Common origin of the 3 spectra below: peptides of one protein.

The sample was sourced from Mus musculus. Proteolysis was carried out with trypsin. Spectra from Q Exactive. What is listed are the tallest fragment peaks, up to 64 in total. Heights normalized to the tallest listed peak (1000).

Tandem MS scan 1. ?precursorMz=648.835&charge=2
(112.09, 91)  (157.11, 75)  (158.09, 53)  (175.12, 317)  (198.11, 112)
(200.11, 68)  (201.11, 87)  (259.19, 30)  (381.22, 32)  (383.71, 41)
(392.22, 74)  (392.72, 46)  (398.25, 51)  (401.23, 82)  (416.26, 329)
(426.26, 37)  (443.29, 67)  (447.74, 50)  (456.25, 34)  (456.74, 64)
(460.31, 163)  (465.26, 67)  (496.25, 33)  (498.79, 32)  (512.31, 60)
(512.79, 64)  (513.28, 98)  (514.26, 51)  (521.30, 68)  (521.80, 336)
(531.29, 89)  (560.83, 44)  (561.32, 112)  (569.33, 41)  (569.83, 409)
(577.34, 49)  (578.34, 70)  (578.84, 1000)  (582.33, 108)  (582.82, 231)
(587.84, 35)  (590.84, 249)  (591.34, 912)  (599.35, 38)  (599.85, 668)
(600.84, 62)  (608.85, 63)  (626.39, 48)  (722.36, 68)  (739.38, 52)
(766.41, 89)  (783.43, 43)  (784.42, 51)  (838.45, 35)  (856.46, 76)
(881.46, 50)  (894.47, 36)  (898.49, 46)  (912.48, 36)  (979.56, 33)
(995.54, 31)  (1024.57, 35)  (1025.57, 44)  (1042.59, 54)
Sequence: (+144.10)-RAAS(+79.97)RDQLR
Estimated confidence: very strong, 99%
Explained peaks: [(112.09, "immonium R-NH3"), (157.11, "y(1)-H2O"), (158.09, "y(1)-NH3"), (175.12, "y(1)"), (392.22, "b(6)-H3PO4++"), (398.25, "y(3)-H2O"), (416.26, "y(3)"), (426.26, "b(3)-NH3"), (443.29, "b(3)"), (456.25, "b(7)-H3PO4++"), (512.31, "b(4)-H3PO4"), (512.79, "b(8)-H3PO4++"), (513.28, "y(4)-H2O"), (514.26, "y(4)-NH3"), (531.29, "y(4)"), (599.85, "prec-H3PO4++"), (783.43, "b(6)-H3PO4"), (898.49, "y(8)-H3PO4"), (1024.57, "b(8)-H3PO4")]

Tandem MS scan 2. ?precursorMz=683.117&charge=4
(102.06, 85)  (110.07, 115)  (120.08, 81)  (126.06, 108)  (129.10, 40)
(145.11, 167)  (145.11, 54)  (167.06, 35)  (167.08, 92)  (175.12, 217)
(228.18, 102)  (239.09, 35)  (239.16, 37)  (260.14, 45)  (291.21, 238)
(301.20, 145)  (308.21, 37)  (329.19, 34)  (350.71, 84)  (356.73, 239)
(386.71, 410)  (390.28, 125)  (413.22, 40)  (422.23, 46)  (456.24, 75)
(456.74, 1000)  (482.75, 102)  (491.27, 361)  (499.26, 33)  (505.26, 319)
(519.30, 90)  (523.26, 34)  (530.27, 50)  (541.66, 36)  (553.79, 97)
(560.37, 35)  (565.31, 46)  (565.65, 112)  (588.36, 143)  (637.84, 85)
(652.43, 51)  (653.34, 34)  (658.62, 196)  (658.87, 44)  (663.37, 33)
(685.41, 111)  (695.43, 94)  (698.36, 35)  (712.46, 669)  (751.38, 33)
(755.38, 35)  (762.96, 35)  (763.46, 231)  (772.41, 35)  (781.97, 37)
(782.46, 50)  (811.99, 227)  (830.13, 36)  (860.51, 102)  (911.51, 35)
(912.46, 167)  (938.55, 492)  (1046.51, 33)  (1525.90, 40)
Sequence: (+144.10)-DQLRDAS(+79.97)PPPAFK(+144.10)PEPPK(+144.10)AR
Estimated confidence: very strong, 99%
Explained peaks: [(102.06, "immonium E"), (120.08, "immonium F"), (145.11, "intact tag"), (175.12, "y(1)"), (260.14, "b(1)"), (308.21, "y(4)++"), (329.19, "b(4)++"), (356.73, "y(5)++"), (386.71, "b(5)++"), (413.22, "b(6)-H2O++"), (422.23, "b(6)++"), (456.74, "b(7)-H3PO4++"), (505.26, "b(8)-H3PO4++"), (541.66, "y(12)+++"), (553.79, "b(9)-H3PO4++"), (588.36, "PAFK(+144.10) internal"), (637.84, "b(11)-H3PO4++"), (658.62, "prec-H3PO4++++"), (658.87, "prec-H3PO4++++ isotope"), (685.41, "PPAFK(+144.10) internal"), (695.43, "y(5)-NH3"), (712.46, "y(5)"), (755.38, "b(5)-NH3"), (763.46, "y(11)++"), (772.41, "b(5)"), (811.99, "y(12)++"), (860.51, "y(13)++"), (912.46, "b(7)-H3PO4"), (938.55, "y(7)"), (1525.90, "y(11)")]

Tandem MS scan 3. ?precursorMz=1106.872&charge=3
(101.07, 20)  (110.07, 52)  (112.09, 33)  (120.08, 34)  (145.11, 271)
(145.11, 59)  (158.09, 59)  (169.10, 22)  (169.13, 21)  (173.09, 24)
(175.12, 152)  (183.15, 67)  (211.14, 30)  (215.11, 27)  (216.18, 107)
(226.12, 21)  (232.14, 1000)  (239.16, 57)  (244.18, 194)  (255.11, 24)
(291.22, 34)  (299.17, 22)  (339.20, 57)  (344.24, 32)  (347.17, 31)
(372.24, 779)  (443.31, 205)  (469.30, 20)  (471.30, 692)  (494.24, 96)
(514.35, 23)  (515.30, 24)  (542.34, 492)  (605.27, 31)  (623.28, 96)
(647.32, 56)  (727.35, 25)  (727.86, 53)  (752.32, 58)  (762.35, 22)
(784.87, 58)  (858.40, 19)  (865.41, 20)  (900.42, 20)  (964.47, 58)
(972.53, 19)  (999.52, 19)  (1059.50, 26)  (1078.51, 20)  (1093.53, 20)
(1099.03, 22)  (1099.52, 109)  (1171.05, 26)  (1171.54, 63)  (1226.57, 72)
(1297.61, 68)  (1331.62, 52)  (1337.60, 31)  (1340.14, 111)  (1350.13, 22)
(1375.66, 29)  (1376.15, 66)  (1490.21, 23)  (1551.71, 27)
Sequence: (+144.10)-VQVAPLQGS(+79.97)PPLSHDDRGFEVIEEFDGR
Estimated confidence: strong, 95%
Explained peaks: [(101.07, "immonium Q"), (110.07, "immonium H"), (112.09, "immonium R-NH3"), (120.08, "immonium F"), (145.11, "intact tag"), (158.09, "y(1)-NH3"), (169.10, "AP internal"), (175.12, "y(1)"), (183.15, "PL-CO internal"), (211.14, "PL internal"), (215.11, "y(2)-NH3"), (216.18, "a(1)"), (232.14, "y(2)"), (244.18, "b(1)"), (299.17, "QVA internal"), (339.20, "PLQ internal"), (344.24, "a(2)"), (347.17, "y(3)"), (372.24, "b(2)"), (443.31, "a(3)"), (471.30, "b(3)"), (494.24, "y(4)"), (514.35, "a(4)"), (542.34, "b(4)"), (605.27, "y(5)-H2O"), (623.28, "y(5)"), (647.32, "PPLSHD internal"), (727.35, "y(12)++"), (752.32, "y(6)"), (784.87, "y(13)++"), (865.41, "y(7)"), (964.47, "y(8)"), (1059.50, "y(18)++"), (1099.03, "y(19)-H2O++"), (1171.05, "y(21)-H3PO4++"), (1171.54, "y(21)-H3PO4++ isotope"), (1297.61, "y(11)"), (1340.14, "b(23)-NH3++"), (1375.66, "y(25)-H3PO4++"), (1376.15, "y(25)-H3PO4++ isotope"), (1551.71, "y(13)-NH3")]

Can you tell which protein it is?
Tight junction protein 2 (Tjp2, Q9Z0U1).

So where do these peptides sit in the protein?
VQVAPLQGSPPLSHDDRGFEVIEEFDGR (99-126), RAASRDQLR (957-965), DQLRDASPPPAFKPEPPKAR (962-981).

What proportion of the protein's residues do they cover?
53 of 1167 residues; coverage 5%.